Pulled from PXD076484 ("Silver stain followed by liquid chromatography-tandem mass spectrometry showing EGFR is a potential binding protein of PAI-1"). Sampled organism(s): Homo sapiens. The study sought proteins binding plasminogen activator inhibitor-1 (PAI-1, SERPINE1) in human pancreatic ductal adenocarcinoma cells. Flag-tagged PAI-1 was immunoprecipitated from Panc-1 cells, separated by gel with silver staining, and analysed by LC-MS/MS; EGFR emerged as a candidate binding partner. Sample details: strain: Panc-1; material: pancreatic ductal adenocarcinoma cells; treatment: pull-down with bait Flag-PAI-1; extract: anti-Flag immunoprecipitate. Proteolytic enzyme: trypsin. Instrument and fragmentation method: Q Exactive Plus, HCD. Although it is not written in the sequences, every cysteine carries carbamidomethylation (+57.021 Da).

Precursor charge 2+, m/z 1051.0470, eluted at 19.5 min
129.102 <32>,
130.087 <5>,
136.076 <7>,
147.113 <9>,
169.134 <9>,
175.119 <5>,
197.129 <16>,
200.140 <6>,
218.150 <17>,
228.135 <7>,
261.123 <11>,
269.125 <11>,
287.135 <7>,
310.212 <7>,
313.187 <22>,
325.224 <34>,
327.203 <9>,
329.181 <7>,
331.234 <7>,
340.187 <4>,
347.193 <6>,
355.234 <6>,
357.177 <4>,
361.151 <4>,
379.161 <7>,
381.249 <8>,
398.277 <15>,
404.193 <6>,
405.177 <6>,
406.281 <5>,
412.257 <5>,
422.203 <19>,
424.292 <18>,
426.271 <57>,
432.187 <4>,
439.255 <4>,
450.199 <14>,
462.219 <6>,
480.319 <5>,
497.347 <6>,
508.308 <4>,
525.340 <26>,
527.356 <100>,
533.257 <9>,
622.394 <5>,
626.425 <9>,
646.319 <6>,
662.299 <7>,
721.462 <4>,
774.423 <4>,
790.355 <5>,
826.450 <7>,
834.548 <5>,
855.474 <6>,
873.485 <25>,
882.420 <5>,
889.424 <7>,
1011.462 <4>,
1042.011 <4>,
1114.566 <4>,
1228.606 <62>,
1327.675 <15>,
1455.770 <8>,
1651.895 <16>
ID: AASGYPVKVPLEVQEADEAK (99%)
PTMs: none
Molecular formula: C93H149N23O32
Calculated monoisotopic mass: 2100.0739 Da
Matched intensity: 52%
Backbone bonds with an ion: 13 of 19
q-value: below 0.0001
Protein match: Valine--tRNA ligase (VARS1, P26640)
Residues: 1223-1242
Observed mass: 2100.079 Da
Peaks accounted for:
y1-H2O: 129.102
y1-NH3: 130.087
imm. Y: 136.076
y1: 147.113
y2-H2O: 200.140
y2: 218.150
b4-H2O: 269.125
b4: 287.135
VPL internal: 310.212
PVK internal: 325.224
y3-H2O: 329.181
PLE internal: 340.187
y3: 347.193
EVQ internal: 357.177
ASGY internal: 379.161
SGYP internal: 405.177
a5: 422.203
PVKV internal: 424.292
b5-H2O: 432.187
VPLE internal: 439.255
b5: 450.199
y4: 462.219
y5: 533.257
b7: 646.319
y6: 662.299
y7: 790.355
y15^2+: 826.450
b9-H2O: 855.474
b9: 873.485
y8: 889.424
y11: 1228.606
y12: 1327.675
y13: 1455.770
y15: 1651.895